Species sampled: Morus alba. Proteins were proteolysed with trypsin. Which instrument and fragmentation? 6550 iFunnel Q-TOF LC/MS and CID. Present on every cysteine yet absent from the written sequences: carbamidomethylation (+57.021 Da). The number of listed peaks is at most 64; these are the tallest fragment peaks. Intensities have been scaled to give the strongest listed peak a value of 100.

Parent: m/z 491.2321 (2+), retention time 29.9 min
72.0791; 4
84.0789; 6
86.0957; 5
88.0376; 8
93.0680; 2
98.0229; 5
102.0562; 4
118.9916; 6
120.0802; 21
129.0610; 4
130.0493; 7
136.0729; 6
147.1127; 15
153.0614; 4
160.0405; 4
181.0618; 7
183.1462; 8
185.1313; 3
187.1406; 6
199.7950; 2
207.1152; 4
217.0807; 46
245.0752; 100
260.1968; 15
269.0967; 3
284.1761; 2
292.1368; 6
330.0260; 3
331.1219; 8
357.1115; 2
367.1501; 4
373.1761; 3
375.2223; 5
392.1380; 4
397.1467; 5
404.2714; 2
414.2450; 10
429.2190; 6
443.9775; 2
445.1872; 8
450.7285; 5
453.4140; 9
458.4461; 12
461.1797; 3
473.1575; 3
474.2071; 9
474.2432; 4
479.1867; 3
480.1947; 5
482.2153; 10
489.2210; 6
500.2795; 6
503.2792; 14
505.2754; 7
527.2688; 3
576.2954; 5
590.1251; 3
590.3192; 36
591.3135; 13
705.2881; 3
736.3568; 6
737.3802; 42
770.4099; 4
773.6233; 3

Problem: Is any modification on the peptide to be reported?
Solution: The answer is no.

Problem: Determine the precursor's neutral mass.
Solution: Multiplying (m/z − 1.00728) by 2 gives a neutral mass of 980.450 Da.

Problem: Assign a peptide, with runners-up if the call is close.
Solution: DEFSGADIK
Confidence: 99%

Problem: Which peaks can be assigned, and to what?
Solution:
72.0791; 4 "?"
84.0789; 6 "?"
86.0957; 5 "imm L/I"
88.0376; 8 "a(1)"
93.0680; 2 "?"
98.0229; 5 "?"
102.0562; 4 "imm E"
118.9916; 6 "?"
120.0802; 21 "imm F"
129.0610; 4 "?"
130.0493; 7 "?"
136.0729; 6 "?"
147.1127; 15 "y(1)"
153.0614; 4 "?"
160.0405; 4 "?"
181.0618; 7 "?"
183.1462; 8 "?"
185.1313; 3 "?"
187.1406; 6 "?"
199.7950; 2 "?"
207.1152; 4 "?"
217.0807; 46 "a(2)"
245.0752; 100 "b(2)"
260.1968; 15 "y(2)"
269.0967; 3 "?"
284.1761; 2 "?"
292.1368; 6 "?"
330.0260; 3 "?"
331.1219; 8 "internal SGAD"
357.1115; 2 "?"
367.1501; 4 "?"
373.1761; 3 "?"
375.2223; 5 "y(3)"
392.1380; 4 "b(3)"
397.1467; 5 "?"
404.2714; 2 "?"
414.2450; 10 "?"
429.2190; 6 "?"
443.9775; 2 "?"
445.1872; 8 "?"
450.7285; 5 "?"
453.4140; 9 "?"
458.4461; 12 "?"
461.1797; 3 "?"
473.1575; 3 "?"
474.2071; 9 "?"
474.2432; 4 "?"
479.1867; 3 "?"
480.1947; 5 "?"
482.2153; 10 "precursor-H2O^2"
489.2210; 6 "?"
500.2795; 6 "?"
503.2792; 14 "y(5)"
505.2754; 7 "?"
527.2688; 3 "?"
576.2954; 5 "?"
590.1251; 3 "?"
590.3192; 36 "y(6)"
591.3135; 13 "?"
705.2881; 3 "?"
736.3568; 6 "?"
737.3802; 42 "y(7)"
770.4099; 4 "?"
773.6233; 3 "?"

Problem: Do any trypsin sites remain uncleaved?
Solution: Zero.